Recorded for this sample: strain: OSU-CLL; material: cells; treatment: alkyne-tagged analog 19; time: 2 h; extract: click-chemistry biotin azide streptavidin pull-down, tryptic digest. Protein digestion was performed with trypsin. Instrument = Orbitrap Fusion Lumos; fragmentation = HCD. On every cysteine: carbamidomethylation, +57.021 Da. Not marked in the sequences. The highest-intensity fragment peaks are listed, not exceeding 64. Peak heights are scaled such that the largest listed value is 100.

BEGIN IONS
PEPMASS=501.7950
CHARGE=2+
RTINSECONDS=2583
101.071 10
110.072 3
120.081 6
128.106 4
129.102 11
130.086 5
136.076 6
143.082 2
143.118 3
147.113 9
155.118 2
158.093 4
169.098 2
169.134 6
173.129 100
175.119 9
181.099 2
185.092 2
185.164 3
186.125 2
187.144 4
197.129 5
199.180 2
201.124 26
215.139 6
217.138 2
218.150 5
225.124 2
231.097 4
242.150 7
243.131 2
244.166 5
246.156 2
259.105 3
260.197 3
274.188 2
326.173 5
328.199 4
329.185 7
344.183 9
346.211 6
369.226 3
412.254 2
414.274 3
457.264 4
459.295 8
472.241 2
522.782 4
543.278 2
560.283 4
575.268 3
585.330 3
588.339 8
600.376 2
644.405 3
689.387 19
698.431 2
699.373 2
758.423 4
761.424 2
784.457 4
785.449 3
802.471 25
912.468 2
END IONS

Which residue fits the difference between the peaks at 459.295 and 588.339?
The interval measures 129.044 and matches glutamate (E), residue mass 129.043.

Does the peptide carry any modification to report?
No modifications to list.

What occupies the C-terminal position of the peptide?
Lysine, symbol K.

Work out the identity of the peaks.
147.113 -> y1; 218.150 -> y2; 346.211 -> y3; 459.295 -> y4; 588.339 -> y5; 689.387 -> y6; 802.471 -> y7; 201.124 -> b2; 785.449 -> b7; 129.102 -> y1-H2O; 130.086 -> y1-NH3; 328.199 -> y3-H2O; 329.185 -> y3-NH3; 784.457 -> y7-H2O; 173.129 -> a2; 187.144 -> internal LT-CO; 197.129 -> internal LT-H2O; 215.139 -> internal LT; 231.097 -> internal TE; 242.150 -> internal LQ; 326.173 -> internal LTE-H2O; 344.183 -> internal LTE; 472.241 -> internal TELQ; 101.071 -> immonium Q

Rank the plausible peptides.
TVLTELQAK, 0.99

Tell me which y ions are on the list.
y1, y2, y3, y4, y5, y6 and y7.

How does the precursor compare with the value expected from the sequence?
-0.3 ppm, based on a calculated m/z of 501.7951.